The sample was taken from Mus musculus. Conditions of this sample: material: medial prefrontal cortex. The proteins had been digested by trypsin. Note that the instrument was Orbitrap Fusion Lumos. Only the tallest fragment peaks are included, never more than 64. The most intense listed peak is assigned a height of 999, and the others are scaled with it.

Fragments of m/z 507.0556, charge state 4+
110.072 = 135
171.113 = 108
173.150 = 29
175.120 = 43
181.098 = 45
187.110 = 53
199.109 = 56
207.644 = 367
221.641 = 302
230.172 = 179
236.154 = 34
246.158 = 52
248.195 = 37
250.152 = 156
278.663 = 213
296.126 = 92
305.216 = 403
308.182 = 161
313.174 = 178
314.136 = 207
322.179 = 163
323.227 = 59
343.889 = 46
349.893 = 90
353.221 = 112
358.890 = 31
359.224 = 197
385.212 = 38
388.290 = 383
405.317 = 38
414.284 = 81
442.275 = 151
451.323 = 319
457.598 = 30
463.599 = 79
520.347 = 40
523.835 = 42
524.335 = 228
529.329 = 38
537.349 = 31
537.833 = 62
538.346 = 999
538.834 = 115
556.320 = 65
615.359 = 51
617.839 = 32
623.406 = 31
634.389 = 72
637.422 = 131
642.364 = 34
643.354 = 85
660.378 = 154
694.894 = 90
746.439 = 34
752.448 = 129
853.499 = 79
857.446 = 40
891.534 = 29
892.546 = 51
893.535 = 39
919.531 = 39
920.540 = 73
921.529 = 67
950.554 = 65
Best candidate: [TMTpro]-HGGSK[TMTpro]PTDVSK[TMTpro] (0.99)
Modified residues: a TMTpro tag on the N-terminus, a TMTpro tag on K5 and a TMTpro tag on K11
Elemental formula: C70[13C]21H152N18[15N]6O26
Theoretical neutral mass: 2024.1836 Da
Precursor error: +4.8 ppm
Intensity explained: 50%
Cleavages seen: 9 of 10
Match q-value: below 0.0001
Precursor neutral mass: 2024.193 Da
Assigned peaks: y1 = 451.323, y3 = 637.422, y4 = 752.448, y5 = 853.499, y6 = 950.554, b1 = 442.275, b1++ = 221.641, b2++ = 250.152, b3 = 556.320, b3++ = 278.663, b4 = 643.354, b4++ = 322.179, b5+++ = 359.224, b8++ = 694.894, b8+++ = 463.599, y2-H2O = 520.347, b4-H2O++ = 313.174, b5-H2O++ = 529.329, a1 = 414.284, a4 = 615.359, internal PT-CO = 171.113, internal PT-H2O = 181.098, internal VS = 187.110, internal PT = 199.109, internal PTD-H2O = 296.126, internal PTD = 314.136, internal GGSK[TMTpro] = 634.389, internal K[TMTpro]PTD = 746.439, imm(H) = 110.072, whole tag = 305.216